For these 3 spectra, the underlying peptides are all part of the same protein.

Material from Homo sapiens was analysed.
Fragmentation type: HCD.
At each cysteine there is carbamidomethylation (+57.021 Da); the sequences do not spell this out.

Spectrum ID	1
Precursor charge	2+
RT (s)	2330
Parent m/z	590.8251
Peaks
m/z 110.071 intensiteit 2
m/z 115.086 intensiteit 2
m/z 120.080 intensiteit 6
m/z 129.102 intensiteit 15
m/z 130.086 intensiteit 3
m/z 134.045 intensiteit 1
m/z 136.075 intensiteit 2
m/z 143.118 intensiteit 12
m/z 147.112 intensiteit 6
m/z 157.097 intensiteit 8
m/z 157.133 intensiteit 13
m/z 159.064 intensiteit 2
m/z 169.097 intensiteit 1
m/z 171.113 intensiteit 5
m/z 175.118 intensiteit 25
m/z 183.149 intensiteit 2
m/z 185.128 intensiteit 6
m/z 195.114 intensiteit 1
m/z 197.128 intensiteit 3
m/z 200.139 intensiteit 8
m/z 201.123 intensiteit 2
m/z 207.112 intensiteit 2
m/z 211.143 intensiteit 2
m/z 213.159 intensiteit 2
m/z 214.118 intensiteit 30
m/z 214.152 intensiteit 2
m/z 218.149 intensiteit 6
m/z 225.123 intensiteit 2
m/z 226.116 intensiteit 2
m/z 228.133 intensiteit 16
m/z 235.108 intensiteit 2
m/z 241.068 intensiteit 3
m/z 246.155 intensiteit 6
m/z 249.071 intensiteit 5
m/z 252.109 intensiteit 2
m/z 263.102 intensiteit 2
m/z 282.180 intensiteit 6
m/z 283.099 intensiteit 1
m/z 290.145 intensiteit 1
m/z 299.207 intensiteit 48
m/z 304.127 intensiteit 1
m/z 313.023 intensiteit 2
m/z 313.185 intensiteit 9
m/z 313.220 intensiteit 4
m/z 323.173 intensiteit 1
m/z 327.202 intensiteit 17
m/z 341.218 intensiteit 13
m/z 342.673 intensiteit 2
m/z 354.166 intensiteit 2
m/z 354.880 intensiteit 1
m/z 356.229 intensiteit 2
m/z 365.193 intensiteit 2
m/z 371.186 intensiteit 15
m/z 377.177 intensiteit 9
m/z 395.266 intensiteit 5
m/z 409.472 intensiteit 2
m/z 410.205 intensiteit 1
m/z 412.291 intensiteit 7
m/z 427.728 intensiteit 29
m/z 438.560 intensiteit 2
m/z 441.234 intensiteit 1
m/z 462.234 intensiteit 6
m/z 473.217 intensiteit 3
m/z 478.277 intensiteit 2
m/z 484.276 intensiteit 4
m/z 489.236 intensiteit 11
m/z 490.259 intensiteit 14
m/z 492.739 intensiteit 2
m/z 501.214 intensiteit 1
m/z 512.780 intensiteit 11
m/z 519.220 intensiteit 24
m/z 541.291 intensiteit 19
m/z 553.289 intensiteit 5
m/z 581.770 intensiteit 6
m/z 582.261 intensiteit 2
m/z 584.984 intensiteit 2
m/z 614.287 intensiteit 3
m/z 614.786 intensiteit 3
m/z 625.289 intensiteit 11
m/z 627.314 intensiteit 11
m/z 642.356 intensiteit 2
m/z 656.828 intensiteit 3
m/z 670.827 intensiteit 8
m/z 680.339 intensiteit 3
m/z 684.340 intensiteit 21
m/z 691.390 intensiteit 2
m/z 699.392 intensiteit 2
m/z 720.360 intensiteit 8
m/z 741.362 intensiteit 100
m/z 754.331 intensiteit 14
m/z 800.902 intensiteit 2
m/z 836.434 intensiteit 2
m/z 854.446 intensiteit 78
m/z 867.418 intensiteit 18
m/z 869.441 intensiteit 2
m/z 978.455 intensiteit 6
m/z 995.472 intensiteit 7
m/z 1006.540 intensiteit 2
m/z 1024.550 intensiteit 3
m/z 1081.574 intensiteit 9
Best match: VGGILGGHLSDR
Confidence in the match: 99%
Next best: none close
Marked peaks:
* 110.071 = imm. H
* 129.102 = a2+
* 143.118 = int GI-CO
* 157.097 = b2+
* 171.113 = int GI
* 175.118 = y1+
* 201.123 = int LS
* 214.118 = b3+
* 228.133 = int GGI
* 252.109 = int GGH
* 290.145 = y2+
* 299.207 = a4+
* 327.202 = b4+
* 341.218 = int GGIL
* 342.673 = y6++
* 365.193 = int LGGH
* 371.186 = y7++
* 377.177 = y3+
* 427.728 = y8++
* 490.259 = y4+
* 512.780 = y10++
* 541.291 = y11++
* 627.314 = y5+
* 684.340 = y6+
* 691.390 = b8+
* 741.362 = y7+
* 836.434 = y8-H2O+
* 854.446 = y8+
* 1024.550 = y10+
* 1081.574 = y11+

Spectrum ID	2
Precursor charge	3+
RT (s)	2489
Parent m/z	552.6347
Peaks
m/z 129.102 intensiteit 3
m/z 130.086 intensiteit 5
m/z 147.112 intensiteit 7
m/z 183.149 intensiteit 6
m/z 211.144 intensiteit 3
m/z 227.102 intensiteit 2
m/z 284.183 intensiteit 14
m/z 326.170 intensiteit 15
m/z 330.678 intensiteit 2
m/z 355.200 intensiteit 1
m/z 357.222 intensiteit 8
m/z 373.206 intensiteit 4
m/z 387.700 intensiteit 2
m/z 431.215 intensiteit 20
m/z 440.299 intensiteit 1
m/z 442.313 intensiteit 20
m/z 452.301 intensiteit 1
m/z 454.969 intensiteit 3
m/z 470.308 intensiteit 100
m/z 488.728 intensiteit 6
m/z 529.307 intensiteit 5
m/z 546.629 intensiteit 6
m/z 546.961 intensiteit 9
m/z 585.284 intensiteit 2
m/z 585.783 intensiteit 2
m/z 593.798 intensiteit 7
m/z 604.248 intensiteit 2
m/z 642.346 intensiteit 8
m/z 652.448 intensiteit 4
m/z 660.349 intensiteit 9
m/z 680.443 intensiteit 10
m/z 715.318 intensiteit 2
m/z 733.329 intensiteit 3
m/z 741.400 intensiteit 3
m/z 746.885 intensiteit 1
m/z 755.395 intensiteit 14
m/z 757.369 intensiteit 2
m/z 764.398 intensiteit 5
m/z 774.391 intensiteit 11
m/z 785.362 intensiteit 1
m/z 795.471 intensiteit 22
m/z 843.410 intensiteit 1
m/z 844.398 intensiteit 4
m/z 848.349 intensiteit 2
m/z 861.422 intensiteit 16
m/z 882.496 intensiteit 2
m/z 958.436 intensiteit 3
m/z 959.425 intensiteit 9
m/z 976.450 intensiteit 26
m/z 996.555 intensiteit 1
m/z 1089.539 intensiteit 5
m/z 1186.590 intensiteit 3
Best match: RISIPLDSNMRPEK
Confidence in the match: 99%
Next best: none close
Marked peaks:
* 129.102 = y1-H2O+
* 130.086 = y1-NH3+
* 147.112 = y1+
* 183.149 = int IP-CO
* 211.144 = int IP
* 227.102 = int PE
* 284.183 = b5++
* 326.170 = int PLD
* 330.678 = y5++
* 355.200 = y3-H2O+
* 357.222 = b3+
* 373.206 = y3+
* 387.700 = y6++
* 431.215 = y7++
* 442.313 = a4+
* 452.301 = b4-H2O+
* 470.308 = b4+
* 488.728 = y8++
* 529.307 = y4+
* 546.629 = parent-H2O+++
* 546.961 = parent-NH3+++
* 585.284 = y10-NH3++
* 585.783 = y10-NH3++ 13C
* 593.798 = y10++
* 642.346 = b11++
* 652.448 = a6+
* 660.349 = y5+
* 680.443 = b6+
* 746.885 = b13-NH3++
* 755.395 = b13++
* 757.369 = y6-NH3+
* 774.391 = y6+
* 795.471 = b7+
* 843.410 = y7-H2O+
* 844.398 = y7-NH3+
* 861.422 = y7+
* 882.496 = b8+
* 958.436 = y8-H2O+
* 959.425 = y8-NH3+
* 976.450 = y8+
* 996.555 = b9+
* 1089.539 = y9+
* 1186.590 = y10+

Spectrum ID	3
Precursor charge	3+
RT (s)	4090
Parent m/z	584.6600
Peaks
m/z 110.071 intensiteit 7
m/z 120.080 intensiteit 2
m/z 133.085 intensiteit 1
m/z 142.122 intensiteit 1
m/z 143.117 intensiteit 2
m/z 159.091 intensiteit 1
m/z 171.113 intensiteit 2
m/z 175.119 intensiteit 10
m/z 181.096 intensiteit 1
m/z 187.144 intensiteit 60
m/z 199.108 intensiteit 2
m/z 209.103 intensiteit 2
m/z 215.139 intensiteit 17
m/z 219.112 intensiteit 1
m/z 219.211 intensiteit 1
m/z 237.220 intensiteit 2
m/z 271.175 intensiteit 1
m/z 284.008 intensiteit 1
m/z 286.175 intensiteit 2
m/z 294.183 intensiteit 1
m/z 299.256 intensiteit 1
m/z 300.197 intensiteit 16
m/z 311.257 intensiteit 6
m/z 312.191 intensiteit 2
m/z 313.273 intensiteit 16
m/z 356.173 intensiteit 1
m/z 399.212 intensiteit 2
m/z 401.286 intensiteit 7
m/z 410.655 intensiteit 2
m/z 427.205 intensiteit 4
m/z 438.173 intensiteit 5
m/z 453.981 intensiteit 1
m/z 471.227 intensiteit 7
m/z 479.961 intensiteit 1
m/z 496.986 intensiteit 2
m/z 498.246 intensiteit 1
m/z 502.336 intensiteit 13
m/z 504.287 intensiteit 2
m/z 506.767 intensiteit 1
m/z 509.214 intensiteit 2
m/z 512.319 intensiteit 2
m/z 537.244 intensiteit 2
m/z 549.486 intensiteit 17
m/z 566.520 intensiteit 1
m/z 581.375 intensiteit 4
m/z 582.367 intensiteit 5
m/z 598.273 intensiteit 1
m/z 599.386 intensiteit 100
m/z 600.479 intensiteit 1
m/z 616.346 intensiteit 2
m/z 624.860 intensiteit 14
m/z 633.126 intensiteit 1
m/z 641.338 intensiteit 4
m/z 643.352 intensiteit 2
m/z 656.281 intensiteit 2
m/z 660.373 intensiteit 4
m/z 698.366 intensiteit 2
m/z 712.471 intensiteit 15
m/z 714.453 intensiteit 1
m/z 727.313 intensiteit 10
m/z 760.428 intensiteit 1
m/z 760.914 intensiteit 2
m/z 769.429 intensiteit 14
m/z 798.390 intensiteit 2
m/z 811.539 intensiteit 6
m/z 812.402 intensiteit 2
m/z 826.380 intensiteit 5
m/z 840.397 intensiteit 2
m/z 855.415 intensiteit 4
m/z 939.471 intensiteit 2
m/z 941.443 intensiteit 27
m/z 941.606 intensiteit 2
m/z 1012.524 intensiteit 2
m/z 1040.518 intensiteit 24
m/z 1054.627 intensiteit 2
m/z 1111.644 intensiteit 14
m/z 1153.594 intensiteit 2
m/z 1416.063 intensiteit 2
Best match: TLAFAHGNEVIPTIIR
Confidence in the match: 90%
Next best: none close
Marked peaks:
* 110.071 = imm. H
* 120.080 = imm. F
* 171.113 = int PT-CO
* 175.119 = y1+
* 181.096 = int PT-H2O
* 187.144 = a2+
* 199.108 = int PT
* 209.103 = int AH
* 215.139 = b2+
* 219.112 = int AF
* 271.175 = y2-NH3+
* 286.175 = b3+
* 294.183 = int IPT-H2O
* 300.197 = y5++
* 312.191 = int IPT
* 356.173 = int FAH
* 401.286 = y3+
* 427.205 = int AFAH
* 438.173 = int HGNE
* 471.227 = b9++
* 502.336 = y4+
* 504.287 = b5+
* 581.375 = y5-H2O+
* 582.367 = y5-NH3+
* 599.386 = y5+
* 616.346 = y11-NH3++
* 624.860 = y11++
* 641.338 = b6+
* 660.373 = y12++
* 698.366 = b7+
* 712.471 = y6+
* 760.428 = y14-H2O++
* 760.914 = y14-NH3++
* 769.429 = y14++
* 811.539 = y7+
* 812.402 = b8+
* 941.443 = b9+
* 1012.524 = a10+
* 1040.518 = b10+
* 1054.627 = y9+
* 1111.644 = y10+
* 1153.594 = b11+

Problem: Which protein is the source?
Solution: Organic anion transporter 7 (SLC22A9, Q8IVM8).

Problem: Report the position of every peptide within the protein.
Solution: RISIPLDSNMRPEK (74-87), VGGILGGHLSDR (158-169), TLAFAHGNEVIPTIIR (451-466).

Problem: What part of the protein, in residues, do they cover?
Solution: In residues: 42 of 553, or 8%.